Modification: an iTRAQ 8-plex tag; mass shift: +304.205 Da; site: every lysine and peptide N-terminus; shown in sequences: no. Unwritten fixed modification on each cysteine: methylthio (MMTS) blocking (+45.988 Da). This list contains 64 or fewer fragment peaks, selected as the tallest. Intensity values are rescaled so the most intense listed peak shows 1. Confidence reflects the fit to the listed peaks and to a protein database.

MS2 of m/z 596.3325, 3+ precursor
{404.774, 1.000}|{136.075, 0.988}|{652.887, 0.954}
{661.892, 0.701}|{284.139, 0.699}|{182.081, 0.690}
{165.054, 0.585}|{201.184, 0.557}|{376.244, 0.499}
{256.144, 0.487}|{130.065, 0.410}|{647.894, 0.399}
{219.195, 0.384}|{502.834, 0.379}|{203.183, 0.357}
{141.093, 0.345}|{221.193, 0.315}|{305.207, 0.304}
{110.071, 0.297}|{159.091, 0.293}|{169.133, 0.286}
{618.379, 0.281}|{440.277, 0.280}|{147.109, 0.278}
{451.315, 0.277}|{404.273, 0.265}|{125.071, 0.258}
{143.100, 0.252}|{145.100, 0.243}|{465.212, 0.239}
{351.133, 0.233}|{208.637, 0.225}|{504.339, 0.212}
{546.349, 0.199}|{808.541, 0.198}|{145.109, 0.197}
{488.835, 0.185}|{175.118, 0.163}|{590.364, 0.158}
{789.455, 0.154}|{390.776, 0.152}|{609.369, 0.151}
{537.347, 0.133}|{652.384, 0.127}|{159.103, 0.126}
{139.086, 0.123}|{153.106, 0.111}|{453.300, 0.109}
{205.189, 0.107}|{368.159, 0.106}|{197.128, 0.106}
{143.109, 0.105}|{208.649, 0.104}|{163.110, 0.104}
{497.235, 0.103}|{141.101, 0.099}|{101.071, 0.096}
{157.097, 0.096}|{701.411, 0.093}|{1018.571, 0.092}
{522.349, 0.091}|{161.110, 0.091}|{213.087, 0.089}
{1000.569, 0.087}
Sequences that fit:
#1 AKPVSSGSPWY [99%]
PTMs: only the fixed ones; Cleavages seen: 9 of 10; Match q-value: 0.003; Neutral mass: 1785.976 Da; Peptide ends: one end was not made by the enzyme
Explained peaks:
136.075 Y immonium
159.091 W immonium
182.081 y(1)
368.159 y(2)
376.244 b(1)
404.774 b(2)++
453.300 b(3)++
465.212 y(3)
502.834 b(4)++
537.347 b(5)-H2O++
546.349 b(5)++
609.369 b(7)-H2O++
618.379 b(7)++
652.887 b(8)-H2O++
661.892 b(8)++
701.411 b(9)-H2O++
808.541 b(2)

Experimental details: Source organism: Triticum aestivum. Experimental condition: strain: near-isogenic line pair qDSI.4B.1-8; material: flag leaf; time: 7 days after anthesis; fraction: 8. Enzyme used for proteolysis: trypsin. Instrument | Q Exactive HF.